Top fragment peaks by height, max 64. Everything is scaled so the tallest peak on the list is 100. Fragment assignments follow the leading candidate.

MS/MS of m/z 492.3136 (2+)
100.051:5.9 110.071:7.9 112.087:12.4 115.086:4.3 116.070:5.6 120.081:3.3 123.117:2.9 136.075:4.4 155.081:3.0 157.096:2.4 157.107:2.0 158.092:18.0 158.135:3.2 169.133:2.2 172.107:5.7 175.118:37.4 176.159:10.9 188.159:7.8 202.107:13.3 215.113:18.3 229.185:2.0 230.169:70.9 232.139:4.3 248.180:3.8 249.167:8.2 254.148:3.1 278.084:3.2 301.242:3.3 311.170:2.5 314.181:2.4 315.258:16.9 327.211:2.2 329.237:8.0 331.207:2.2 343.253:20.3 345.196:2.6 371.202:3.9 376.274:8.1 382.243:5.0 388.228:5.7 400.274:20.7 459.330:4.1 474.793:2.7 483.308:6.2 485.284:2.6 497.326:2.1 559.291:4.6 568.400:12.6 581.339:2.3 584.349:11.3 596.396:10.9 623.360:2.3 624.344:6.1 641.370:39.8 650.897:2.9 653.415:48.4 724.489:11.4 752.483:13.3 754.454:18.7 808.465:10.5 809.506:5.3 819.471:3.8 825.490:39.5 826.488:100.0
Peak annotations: 175.118 y1+, 232.139 y2+, 331.207 y3+, 388.228 y4+, 584.349 y6+, 641.370 y7+, 343.253 b1+, 400.274 b2+, 497.326 b3+, 596.396 b4+, 653.415 b5+, 752.483 b6+, 809.506 b7+, 157.107 y1-H2O+, 158.092 y1-NH3+, 215.113 y2-NH3+, 314.181 y3-NH3+, 371.202 y4-NH3+, 624.344 y7-NH3+, 315.258 a1+, 568.400 a4+, 724.489 a6+, 483.308 parent-H2O++, 155.081 int GP, 157.096 int VG, 254.148 int GPV, 311.170 int GPVG, 112.087 R-NH3 immonium, 230.169 whole tag
Ranking:
* [TMT6plex]-LGPVGVGR (99%)
Modified residues: a TMT 6/10/11-plex tag on the N-terminus
Formula: C41[13C]4H79N12[15N]O11
Calculated monoisotopic mass: 982.6127 Da
From protein: Uncharacterized protein (NEMVEDRAFT_v1g243682, A7S917)
Neutral mass: 982.613 Da
Residues the ladder does not order: none

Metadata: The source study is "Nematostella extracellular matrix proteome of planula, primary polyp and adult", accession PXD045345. Derived from Nematostella vectensis. Sample conditions: material: decellularized mesoglea (extracellular matrix). Digestion was done with trypsin. The instrument used was Q Exactive.